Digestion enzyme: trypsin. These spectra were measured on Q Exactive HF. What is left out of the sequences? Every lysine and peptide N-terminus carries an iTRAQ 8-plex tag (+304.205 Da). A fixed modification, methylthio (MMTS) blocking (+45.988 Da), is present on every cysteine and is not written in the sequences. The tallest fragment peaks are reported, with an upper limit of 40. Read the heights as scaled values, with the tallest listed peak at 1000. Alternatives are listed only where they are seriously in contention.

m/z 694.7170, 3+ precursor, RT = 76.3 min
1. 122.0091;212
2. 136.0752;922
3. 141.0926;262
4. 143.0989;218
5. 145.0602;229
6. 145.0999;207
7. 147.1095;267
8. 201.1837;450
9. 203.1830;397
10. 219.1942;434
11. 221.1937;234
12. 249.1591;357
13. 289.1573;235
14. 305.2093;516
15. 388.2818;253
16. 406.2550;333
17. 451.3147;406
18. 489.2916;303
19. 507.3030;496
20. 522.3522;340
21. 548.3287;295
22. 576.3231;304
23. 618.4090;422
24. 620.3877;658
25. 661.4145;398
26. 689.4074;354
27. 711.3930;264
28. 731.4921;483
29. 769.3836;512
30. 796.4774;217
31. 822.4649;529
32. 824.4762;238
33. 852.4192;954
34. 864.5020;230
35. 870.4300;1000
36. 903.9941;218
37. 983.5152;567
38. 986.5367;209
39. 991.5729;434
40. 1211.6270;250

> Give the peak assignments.
136.0752 Y immonium, 145.0602 y2-H2O, 305.2093 intact tag, 406.2550 b1, 489.2916 b2-H2O, 507.3030 b2, 548.3287 internal DK, 620.3877 b3, 661.4145 internal IDK, 711.3930 internal DKY, 769.3836 b4, 822.4649 b9²⁺, 824.4762 internal IDKY, 852.4192 b5-H2O, 870.4300 b5, 903.9941 b10²⁺, 983.5152 b6, 986.5367 y6, 1211.6270 b8

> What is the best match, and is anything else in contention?
TTLCTIIDKYIGS (prob. 99%)

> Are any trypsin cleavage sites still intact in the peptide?
Yes, 1: after K9.

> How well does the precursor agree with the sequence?
Theoretical m/z = 694.7193, thus error = -3.4 ppm.

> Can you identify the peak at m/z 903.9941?
The peak at m/z 903.9941 comes from b10²⁺, that is, the first 10 residues (TTLCTIIDKY), charge 2+.